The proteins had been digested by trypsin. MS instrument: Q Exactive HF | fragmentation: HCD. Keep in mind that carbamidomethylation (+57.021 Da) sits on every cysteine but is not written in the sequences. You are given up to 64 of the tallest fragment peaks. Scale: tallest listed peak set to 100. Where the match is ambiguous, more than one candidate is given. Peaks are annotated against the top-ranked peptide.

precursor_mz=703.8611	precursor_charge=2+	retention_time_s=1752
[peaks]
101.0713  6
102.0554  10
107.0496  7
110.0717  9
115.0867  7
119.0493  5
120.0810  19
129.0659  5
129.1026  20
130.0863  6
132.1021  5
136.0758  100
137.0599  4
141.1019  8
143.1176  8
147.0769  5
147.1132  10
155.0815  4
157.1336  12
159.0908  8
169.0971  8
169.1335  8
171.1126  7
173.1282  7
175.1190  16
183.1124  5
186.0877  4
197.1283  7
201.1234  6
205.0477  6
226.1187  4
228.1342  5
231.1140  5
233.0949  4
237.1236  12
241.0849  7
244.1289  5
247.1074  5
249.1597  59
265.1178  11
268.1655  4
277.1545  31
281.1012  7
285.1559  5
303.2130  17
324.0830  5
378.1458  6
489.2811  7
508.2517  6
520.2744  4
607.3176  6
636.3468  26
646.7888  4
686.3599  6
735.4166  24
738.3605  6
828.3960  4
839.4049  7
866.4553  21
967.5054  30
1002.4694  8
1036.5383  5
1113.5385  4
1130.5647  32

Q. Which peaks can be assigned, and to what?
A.
m/z 136.0758: immonium Y
m/z 249.1597: a2
m/z 1130.5647: y9
m/z 277.1545: b2
m/z 967.5054: y8
m/z 636.3468: y5
m/z 735.4166: y6
m/z 866.4553: y7
m/z 129.1026: y1-H2O
m/z 120.0810: immonium F
m/z 303.2130: y2
m/z 237.1236: int YT-CO
m/z 265.1178: int YT
m/z 147.1132: y1
m/z 489.2811: y4
m/z 130.0863: y1-NH3
m/z 247.1074: int YT-H2O
m/z 231.1140: int MV
m/z 1113.5385: y9-NH3
m/z 233.0949: int TM

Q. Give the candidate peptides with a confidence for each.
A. YLYTMVFADRK
Est. probability: 99%